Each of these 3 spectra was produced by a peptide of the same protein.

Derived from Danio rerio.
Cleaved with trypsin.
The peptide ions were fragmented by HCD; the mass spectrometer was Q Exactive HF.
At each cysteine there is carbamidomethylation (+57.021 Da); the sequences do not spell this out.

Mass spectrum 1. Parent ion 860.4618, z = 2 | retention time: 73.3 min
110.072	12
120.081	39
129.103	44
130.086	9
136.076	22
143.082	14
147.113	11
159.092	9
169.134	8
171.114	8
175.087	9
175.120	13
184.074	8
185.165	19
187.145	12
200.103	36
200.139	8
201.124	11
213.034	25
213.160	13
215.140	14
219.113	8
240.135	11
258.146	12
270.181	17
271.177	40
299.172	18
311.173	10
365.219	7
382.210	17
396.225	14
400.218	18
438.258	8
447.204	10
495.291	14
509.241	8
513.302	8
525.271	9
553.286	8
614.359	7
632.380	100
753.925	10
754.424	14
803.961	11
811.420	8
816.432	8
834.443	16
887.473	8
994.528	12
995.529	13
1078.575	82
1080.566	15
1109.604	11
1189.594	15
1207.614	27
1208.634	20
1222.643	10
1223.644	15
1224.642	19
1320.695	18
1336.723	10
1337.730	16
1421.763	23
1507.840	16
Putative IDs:
* AAGVTIEPFW(ox)PGLFAK: 90%
Explained peaks: y6 632.380, y9 1078.575, y1-H2O 129.103, a4 271.177, Imm-F 120.081, b3 200.103, y10 1207.614, y12 1421.763, b4 299.172, b5 400.218, y11 1320.695, b5-H2O 382.210, y7 834.443, y10-H2O 1189.594, internal-TI 215.140, b6-H2O 495.291, b2 143.082, internal-TI-CO 187.145, internal-GVT 258.146, y1 147.113, y2-NH3 201.124, internal-GVT-H2O 240.135, internal-PFW(ox) 447.204, y1-NH3 130.086, Imm-W 159.092, internal-FA 219.113, y15-NH3 2+ 816.432, b6 513.302, internal-GL 171.114, y2-H2O 200.139, y3 365.219

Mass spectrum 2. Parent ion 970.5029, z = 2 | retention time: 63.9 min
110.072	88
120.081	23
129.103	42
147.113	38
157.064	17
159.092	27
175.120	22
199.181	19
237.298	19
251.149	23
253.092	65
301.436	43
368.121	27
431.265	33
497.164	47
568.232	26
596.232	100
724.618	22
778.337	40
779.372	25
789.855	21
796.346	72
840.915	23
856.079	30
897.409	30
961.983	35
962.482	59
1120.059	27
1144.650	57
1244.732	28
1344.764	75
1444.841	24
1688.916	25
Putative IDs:
* HDDEVTVTEDKLNALIK: 99%
Explained peaks: b5 596.232, Imm-H 110.072, y12 1344.764, b7 796.346, b2 253.092, prec-NH3 2+ isotope 962.482, y10 1144.650, b4 497.164, y1-H2O 129.103, b7-H2O 778.337, y1 147.113, prec-NH3 2+ 961.983, b8 897.409, b3 368.121, b15 2+ 840.915

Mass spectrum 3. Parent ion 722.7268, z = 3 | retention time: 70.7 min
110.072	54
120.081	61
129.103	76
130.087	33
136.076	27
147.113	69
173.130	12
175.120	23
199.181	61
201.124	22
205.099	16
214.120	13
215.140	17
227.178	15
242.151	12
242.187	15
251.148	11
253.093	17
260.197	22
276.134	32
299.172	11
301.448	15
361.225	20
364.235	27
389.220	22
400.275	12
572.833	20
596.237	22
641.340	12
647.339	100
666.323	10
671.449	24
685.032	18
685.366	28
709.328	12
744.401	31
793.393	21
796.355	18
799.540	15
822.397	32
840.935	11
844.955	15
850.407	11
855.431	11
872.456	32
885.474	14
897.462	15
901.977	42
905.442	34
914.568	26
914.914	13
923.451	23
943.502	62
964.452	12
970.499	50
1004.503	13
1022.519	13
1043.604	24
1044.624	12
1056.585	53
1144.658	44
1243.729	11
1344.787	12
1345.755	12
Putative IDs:
* ILHDDEVTVTEDKLNALIK: 99%
Explained peaks: y17 3+ 647.339, y1-H2O 129.103, y1 147.113, a2 199.181, Imm-H 110.072, y17 2+ 970.499, y10 1144.658, y16 2+ 901.977, b8-H2O 905.442, y1-NH3 130.087, b7 822.397, y18 3+ isotope 685.366, b3 364.235, y8 914.568, y9 1043.604, y6 671.449, b8 923.451, internal-VT 201.124, y2 260.197, y10 2+ 572.833, y18 3+ 685.032, internal-HD 253.093, b2 227.178, b16 2+ 897.462, y7 799.540, y2-H2O 242.187, b9 1022.519, b9-H2O 1004.503, y7 2+ 400.275, y12 1344.787, internal-VT-CO 173.130, y11 1243.729, internal-LNA 299.172

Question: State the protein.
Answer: Large ribosomal subunit protein P1 (rplp1, Q6P5K5).

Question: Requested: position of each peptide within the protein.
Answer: ILHDDEVTVTEDKLNALIK (15-33), HDDEVTVTEDKLNALIK (17-33), AAGVTIEPFWPGLFAK (34-49).

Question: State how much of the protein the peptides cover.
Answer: covered=35; length=113 residues; coverage=31%